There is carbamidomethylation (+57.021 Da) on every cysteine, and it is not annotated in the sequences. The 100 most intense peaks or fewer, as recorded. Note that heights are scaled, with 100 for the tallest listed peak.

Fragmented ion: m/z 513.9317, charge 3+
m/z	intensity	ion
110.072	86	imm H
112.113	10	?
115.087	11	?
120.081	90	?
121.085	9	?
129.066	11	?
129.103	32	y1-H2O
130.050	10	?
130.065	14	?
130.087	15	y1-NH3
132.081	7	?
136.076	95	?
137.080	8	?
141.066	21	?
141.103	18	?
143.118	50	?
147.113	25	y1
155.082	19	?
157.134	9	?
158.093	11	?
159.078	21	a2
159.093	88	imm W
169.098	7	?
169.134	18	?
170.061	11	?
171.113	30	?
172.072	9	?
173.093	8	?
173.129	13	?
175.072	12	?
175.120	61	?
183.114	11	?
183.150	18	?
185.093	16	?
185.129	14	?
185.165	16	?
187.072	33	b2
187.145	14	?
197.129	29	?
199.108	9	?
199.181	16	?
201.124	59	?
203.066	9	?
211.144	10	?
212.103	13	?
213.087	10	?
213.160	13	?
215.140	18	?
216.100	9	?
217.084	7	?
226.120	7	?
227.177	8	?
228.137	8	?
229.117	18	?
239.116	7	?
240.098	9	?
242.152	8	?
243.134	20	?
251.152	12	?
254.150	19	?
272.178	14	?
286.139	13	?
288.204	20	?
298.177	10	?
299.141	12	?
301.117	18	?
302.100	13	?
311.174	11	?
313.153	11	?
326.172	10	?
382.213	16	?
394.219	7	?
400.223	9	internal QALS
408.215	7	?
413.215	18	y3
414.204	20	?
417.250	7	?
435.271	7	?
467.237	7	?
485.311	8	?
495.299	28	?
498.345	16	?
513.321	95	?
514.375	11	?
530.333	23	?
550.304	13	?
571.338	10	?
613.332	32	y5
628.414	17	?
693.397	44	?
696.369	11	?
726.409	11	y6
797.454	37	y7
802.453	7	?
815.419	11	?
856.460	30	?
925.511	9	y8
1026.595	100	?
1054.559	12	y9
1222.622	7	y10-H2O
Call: ADIWEQALSLHEK
Assignment confidence: 99%
Molecular formula: C69H106N18O22; Calculated monoisotopic mass: 1538.7729 Da; Precursor error: +0.2 ppm; Intensity explained: 21%; Backbone bonds with an ion: 8 of 12; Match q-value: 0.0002; Source protein: NAD dependent epimerase/dehydratase family protein (SRIMR7_33150, A0ABY3ZB50); Location: 130-142; Taxon: Streptomyces rimosus

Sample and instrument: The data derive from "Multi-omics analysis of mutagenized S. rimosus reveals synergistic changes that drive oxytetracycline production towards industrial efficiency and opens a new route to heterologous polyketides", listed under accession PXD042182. The analysed material came from Streptomyces rimosus subsp. rimosus. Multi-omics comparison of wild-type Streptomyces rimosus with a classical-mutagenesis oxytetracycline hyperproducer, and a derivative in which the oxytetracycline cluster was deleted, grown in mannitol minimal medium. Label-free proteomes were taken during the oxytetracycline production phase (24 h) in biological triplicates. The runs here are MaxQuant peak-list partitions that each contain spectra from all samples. Sample details: material: cells. The digestion used trypsin. Instrument = Q Exactive HF. Peaks come from MaxQuant's processed lists, in which most multiply charged fragments are given as 1+.